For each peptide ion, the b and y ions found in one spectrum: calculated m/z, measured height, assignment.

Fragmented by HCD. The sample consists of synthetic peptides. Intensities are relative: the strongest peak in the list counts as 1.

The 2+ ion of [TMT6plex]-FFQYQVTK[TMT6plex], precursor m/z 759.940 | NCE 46
m/z: 376.2757 h: 0.370 id: y1+ / m/z: 377.2386 h: 1.000 id: b1+ / m/z: 477.3234 h: 0.340 id: y2+ / m/z: 524.3070 h: 0.510 id: b2+ / m/z: 576.3918 h: 0.140 id: y3+ / m/z: 652.3656 h: 0.620 id: b3+ / m/z: 704.4504 h: 0.060 id: y4+ / m/z: 815.4290 h: 0.180 id: b4+ / m/z: 867.5137 h: 0.040 id: y5+ / m/z: 943.4875 h: 0.090 id: b5+

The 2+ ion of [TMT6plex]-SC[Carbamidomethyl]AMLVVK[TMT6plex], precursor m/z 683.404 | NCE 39
m/z: 317.2022 h: 0.300 id: b1+ / m/z: 344.2520 h: 0.010 id: y4++ / m/z: 376.2757 h: 0.500 id: y1+ / m/z: 475.3441 h: 0.350 id: y2+ / m/z: 477.2329 h: 0.480 id: b2+ / m/z: 548.2700 h: 0.730 id: b3+ / m/z: 574.4125 h: 0.180 id: y3+ / m/z: 679.3105 h: 1.000 id: b4+ / m/z: 687.4966 h: 0.100 id: y4+ / m/z: 792.3945 h: 0.640 id: b5+ /
m/z: 818.5371 h: 0.040 id: y5+ / m/z: 889.5742 h: 0.020 id: y6+ / m/z: 891.4630 h: 0.240 id: b6+ / m/z: 990.5314 h: 0.050 id: b7+ / m/z: 1049.6049 h: 0.020 id: y7+

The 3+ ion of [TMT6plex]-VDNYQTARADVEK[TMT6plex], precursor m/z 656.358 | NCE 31
m/z: 302.6970 h: 0.020 id: y3++ / m/z: 329.2386 h: 0.180 id: b1+ / m/z: 376.2757 h: 0.280 id: y1+ / m/z: 444.2656 h: 0.580 id: b2+ / m/z: 473.7796 h: 0.030 id: y6++ / m/z: 505.3183 h: 0.200 id: y2+ / m/z: 509.2982 h: 0.040 id: y7++ / m/z: 558.3085 h: 0.110 id: b3+ / m/z: 559.8220 h: 0.030 id: y8++ / m/z: 589.3118 h: 0.220 id: b8++ /
m/z: 604.3867 h: 0.520 id: y3+ / m/z: 623.8513 h: 0.050 id: y9++ / m/z: 624.8303 h: 0.090 id: b9++ / m/z: 682.3438 h: 1.000 id: b10++ / m/z: 705.3829 h: 0.030 id: y10++ / m/z: 719.4137 h: 0.150 id: y4+ / m/z: 721.3718 h: 0.080 id: b4+ / m/z: 731.8781 h: 0.030 id: b11++ / m/z: 762.4044 h: 0.580 id: y11++ / m/z: 790.4508 h: 0.150 id: y5+ /
m/z: 796.3993 h: 0.130 id: b12++ / m/z: 819.9179 h: 0.180 id: y12++ / m/z: 849.4304 h: 0.070 id: b5+ / m/z: 950.4781 h: 0.040 id: b6+ / m/z: 1021.5152 h: 0.020 id: b7+

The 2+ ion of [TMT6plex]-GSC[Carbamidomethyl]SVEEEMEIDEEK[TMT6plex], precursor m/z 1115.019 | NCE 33
m/z: 287.1917 h: 0.170 id: b1+ / m/z: 374.2237 h: 0.150 id: b2+ / m/z: 376.2757 h: 0.660 id: y1+ / m/z: 505.3183 h: 0.360 id: y2+ / m/z: 534.2543 h: 0.190 id: b3+ / m/z: 621.2864 h: 0.250 id: b4+ / m/z: 634.3609 h: 1.000 id: y3+ / m/z: 720.3548 h: 0.340 id: b5+ / m/z: 749.3879 h: 0.400 id: y4+ / m/z: 849.3974 h: 0.350 id: b6+ /
m/z: 862.4719 h: 0.270 id: y5+ / m/z: 978.4400 h: 0.360 id: b7+ / m/z: 991.5145 h: 0.190 id: y6+ / m/z: 1107.4825 h: 0.310 id: b8+ / m/z: 1122.5551 h: 0.210 id: y7+ / m/z: 1238.5231 h: 0.130 id: b9+ / m/z: 1251.5977 h: 0.130 id: y8+ / m/z: 1367.5657 h: 0.240 id: b10+ / m/z: 1380.6401 h: 0.100 id: y9+ / m/z: 1480.6497 h: 0.100 id: b11+ /
m/z: 1509.6827 h: 0.130 id: y10+ / m/z: 1595.6766 h: 0.210 id: b12+ / m/z: 1724.7192 h: 0.050 id: b13+ / m/z: 1853.7618 h: 0.040 id: b14+

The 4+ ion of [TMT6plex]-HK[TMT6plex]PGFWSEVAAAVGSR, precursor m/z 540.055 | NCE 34
m/z: 175.1190 h: 0.090 id: y1+ / m/z: 209.6241 h: 0.020 id: y4++ / m/z: 262.1510 h: 0.040 id: y2+ / m/z: 280.6612 h: 0.020 id: y6++ / m/z: 319.1725 h: 0.370 id: y3+ / m/z: 342.5481 h: 0.020 id: b5+++ / m/z: 362.7471 h: 0.140 id: b2++ / m/z: 367.2291 h: 0.040 id: b1+ / m/z: 404.5745 h: 0.080 id: b6+++ / m/z: 418.2408 h: 0.370 id: y4+ /
m/z: 433.5852 h: 0.100 id: b7+++ / m/z: 439.7843 h: 0.040 id: b4++ / m/z: 476.5994 h: 0.250 id: b8+++ / m/z: 489.2780 h: 0.460 id: y5+ / m/z: 509.6222 h: 0.100 id: b9+++ / m/z: 513.3185 h: 0.270 id: b5++ / m/z: 533.3012 h: 0.050 id: b10+++ / m/z: 556.9803 h: 0.010 id: b11+++ / m/z: 560.3151 h: 0.510 id: y6+ / m/z: 606.3581 h: 0.240 id: b6++ /
m/z: 631.3522 h: 0.510 id: y7+ / m/z: 649.8741 h: 0.210 id: b7++ / m/z: 714.3954 h: 1.000 id: b8++ / m/z: 724.4870 h: 0.040 id: b2+ / m/z: 730.4206 h: 0.110 id: y8+ / m/z: 763.9296 h: 0.260 id: b9++ / m/z: 799.4482 h: 0.190 id: b10++ / m/z: 834.9667 h: 0.080 id: b11++ / m/z: 859.4632 h: 0.020 id: y9+ / m/z: 870.4853 h: 0.030 id: b12++ /
m/z: 946.4952 h: 0.020 id: y10+

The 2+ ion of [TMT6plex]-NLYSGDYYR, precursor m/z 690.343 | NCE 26
m/z: 175.1190 h: 0.390 id: y1+ / m/z: 338.1823 h: 0.050 id: y2+ / m/z: 344.2131 h: 0.170 id: b1+ / m/z: 457.2972 h: 0.180 id: b2+ / m/z: 501.2456 h: 0.960 id: y3+ / m/z: 620.3605 h: 0.150 id: b3+ / m/z: 707.3926 h: 0.060 id: b4+ / m/z: 760.3260 h: 0.110 id: y6+ / m/z: 764.4140 h: 0.020 id: b5+ / m/z: 879.4410 h: 1.000 id: b6+ /
m/z: 923.3893 h: 0.170 id: y7+ / m/z: 1036.4734 h: 0.160 id: y8+ / m/z: 1042.5043 h: 0.280 id: b7+ / m/z: 1205.5676 h: 0.170 id: b8+

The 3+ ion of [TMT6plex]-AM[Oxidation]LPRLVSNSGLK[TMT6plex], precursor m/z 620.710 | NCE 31
m/z: 301.2073 h: 0.316 id: b1+ / m/z: 376.2757 h: 1.000 id: y1+ / m/z: 407.7440 h: 0.316 id: b5++ / m/z: 448.2427 h: 0.158 id: b2+ / m/z: 489.3598 h: 0.316 id: y2+ / m/z: 513.8202 h: 0.158 id: b7++ / m/z: 546.3813 h: 0.526 id: y3+ / m/z: 557.3362 h: 0.211 id: b8++ / m/z: 561.3268 h: 0.368 id: b3+ / m/z: 614.3577 h: 0.158 id: b9++ /
m/z: 633.4133 h: 0.474 id: y4+ / m/z: 650.4009 h: 0.684 id: y10++ / m/z: 657.8737 h: 0.211 id: b10++ / m/z: 686.3845 h: 0.158 id: b11++ / m/z: 706.9430 h: 0.158 id: y11++ / m/z: 742.9265 h: 0.158 id: b12++ / m/z: 747.4562 h: 0.316 id: y5+ / m/z: 780.4607 h: 0.316 id: y12++ / m/z: 834.4882 h: 0.790 id: y6+ / m/z: 933.5566 h: 0.158 id: y7+ /
m/z: 1046.6407 h: 0.263 id: y8+

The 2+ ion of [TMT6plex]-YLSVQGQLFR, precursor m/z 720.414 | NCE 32
m/z: 175.1190 h: 0.750 id: y1+ / m/z: 322.1874 h: 0.100 id: y2+ / m/z: 393.2336 h: 0.870 id: b1+ / m/z: 435.2714 h: 0.060 id: y3+ / m/z: 506.3176 h: 0.580 id: b2+ / m/z: 563.3300 h: 0.050 id: y4+ / m/z: 593.3496 h: 0.390 id: b3+ / m/z: 620.3515 h: 0.210 id: y5+ / m/z: 692.4180 h: 0.770 id: b4+ / m/z: 748.4100 h: 0.260 id: y6+ /
m/z: 820.4766 h: 0.380 id: b5+ / m/z: 847.4785 h: 0.210 id: y7+ / m/z: 877.4981 h: 0.180 id: b6+ / m/z: 934.5105 h: 0.780 id: y8+ / m/z: 1005.5566 h: 0.580 id: b7+ / m/z: 1047.5946 h: 1.000 id: y9+ / m/z: 1118.6407 h: 0.340 id: b8+ / m/z: 1265.7091 h: 0.300 id: b9+

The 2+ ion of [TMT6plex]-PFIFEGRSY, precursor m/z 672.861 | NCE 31
m/z: 182.0812 h: 0.110 id: y1+ / m/z: 269.1132 h: 0.250 id: y2+ / m/z: 474.2914 h: 0.350 id: b2+ / m/z: 482.2358 h: 0.910 id: y4+ / m/z: 538.8082 h: 0.700 id: b7++ / m/z: 582.3242 h: 0.220 id: b8++ / m/z: 587.3754 h: 0.590 id: b3+ / m/z: 611.2784 h: 0.100 id: y5+ / m/z: 734.4438 h: 0.470 id: b4+ / m/z: 758.3468 h: 0.360 id: y6+ /
m/z: 863.4865 h: 1.000 id: b5+ / m/z: 871.4308 h: 0.270 id: y7+ / m/z: 920.5079 h: 0.200 id: b6+ / m/z: 1018.4993 h: 0.220 id: y8+

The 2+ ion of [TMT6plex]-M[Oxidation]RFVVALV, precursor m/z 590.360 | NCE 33
m/z: 118.0863 h: 0.080 id: y1+ / m/z: 231.1703 h: 0.330 id: y2+ / m/z: 302.2074 h: 0.040 id: y3+ / m/z: 377.2056 h: 0.020 id: b1+ / m/z: 390.2254 h: 0.070 id: b4++ / m/z: 439.7596 h: 0.220 id: b5++ / m/z: 475.2782 h: 0.770 id: b6++ / m/z: 531.8202 h: 1.000 id: b7++ / m/z: 533.3067 h: 0.040 id: b2+ / m/z: 779.4435 h: 0.030 id: b4+ /
m/z: 803.5138 h: 0.080 id: y7+ / m/z: 878.5120 h: 0.080 id: b5+ / m/z: 949.5491 h: 0.150 id: b6+ / m/z: 1062.6332 h: 0.040 id: b7+

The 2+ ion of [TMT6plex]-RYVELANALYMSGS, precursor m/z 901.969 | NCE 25
m/z: 250.1034 h: 0.059 id: y3+ / m/z: 381.1439 h: 0.147 id: y4+ / m/z: 538.3085 h: 0.059 id: b7++ / m/z: 544.2072 h: 0.118 id: y5+ / m/z: 573.8271 h: 0.235 id: b8++ / m/z: 630.3691 h: 0.588 id: b9++ / m/z: 648.4031 h: 0.029 id: b3+ / m/z: 711.9008 h: 1.000 id: b10++ / m/z: 777.4210 h: 0.735 id: b11++ / m/z: 820.9370 h: 0.559 id: b12++ /
m/z: 849.4478 h: 0.265 id: b13++ / m/z: 890.5297 h: 0.059 id: b5+ / m/z: 961.5668 h: 0.059 id: b6+ / m/z: 1075.6097 h: 0.029 id: b7+ / m/z: 1146.6469 h: 0.059 id: b8+ / m/z: 1259.7310 h: 0.147 id: b9+ / m/z: 1422.7943 h: 0.059 id: b10+

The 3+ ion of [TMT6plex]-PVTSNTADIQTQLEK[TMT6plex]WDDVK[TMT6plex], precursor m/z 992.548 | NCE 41
m/z: 327.2230 h: 0.070 id: b1+ / m/z: 376.2757 h: 0.770 id: y1+ / m/z: 426.2914 h: 0.770 id: b2+ / m/z: 475.3441 h: 0.950 id: y2+ / m/z: 527.3391 h: 0.440 id: b3+ / m/z: 590.3711 h: 0.530 id: y3+ / m/z: 614.3711 h: 0.230 id: b4+ / m/z: 624.8713 h: 0.070 id: y6++ / m/z: 705.3980 h: 0.200 id: y4+ / m/z: 728.4140 h: 0.400 id: b5+ /
m/z: 829.4617 h: 0.140 id: b6+ / m/z: 891.4774 h: 0.240 id: y5+ / m/z: 900.4988 h: 0.130 id: b7+ / m/z: 981.0590 h: 0.080 id: y12++ / m/z: 1015.5258 h: 1.000 id: b8+ / m/z: 1128.6099 h: 0.140 id: b9+

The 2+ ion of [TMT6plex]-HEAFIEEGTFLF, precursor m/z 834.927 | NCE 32
m/z: 166.0863 h: 0.058 id: y1+ / m/z: 279.1703 h: 0.159 id: y2+ / m/z: 367.2291 h: 0.072 id: b1+ / m/z: 478.7556 h: 0.594 id: b6++ / m/z: 496.2717 h: 0.145 id: b2+ / m/z: 543.2769 h: 0.580 id: b7++ / m/z: 567.3088 h: 0.246 id: b3+ / m/z: 571.7876 h: 0.536 id: b8++ / m/z: 622.3115 h: 0.217 id: b9++ / m/z: 695.8456 h: 0.014 id: b10++ /
m/z: 714.3773 h: 0.841 id: b4+ / m/z: 827.4613 h: 1.000 id: b5+ / m/z: 956.5039 h: 0.696 id: b6+ / m/z: 1085.5465 h: 0.290 id: b7+ / m/z: 1142.5680 h: 0.203 id: b8+ / m/z: 1243.6156 h: 0.261 id: b9+ / m/z: 1390.6841 h: 0.101 id: b10+

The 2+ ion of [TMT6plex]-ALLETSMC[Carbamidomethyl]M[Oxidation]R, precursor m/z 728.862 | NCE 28
m/z: 175.1190 h: 0.720 id: y1+ / m/z: 301.2073 h: 1.000 id: b1+ / m/z: 322.1544 h: 0.080 id: y2+ / m/z: 401.1562 h: 0.130 id: y6++ / m/z: 414.2914 h: 0.920 id: b2+ / m/z: 482.1850 h: 0.080 id: y3+ / m/z: 527.3754 h: 0.580 id: b3+ / m/z: 613.2255 h: 0.090 id: y4+ / m/z: 656.4180 h: 0.780 id: b4+ / m/z: 757.4657 h: 0.330 id: b5+ /
m/z: 801.3052 h: 0.300 id: y6+ / m/z: 844.4977 h: 0.290 id: b6+ / m/z: 930.3478 h: 0.210 id: y7+ / m/z: 975.5382 h: 0.220 id: b7+ / m/z: 1043.4319 h: 0.290 id: y8+ / m/z: 1135.5688 h: 0.160 id: b8+ / m/z: 1156.5159 h: 0.140 id: y9+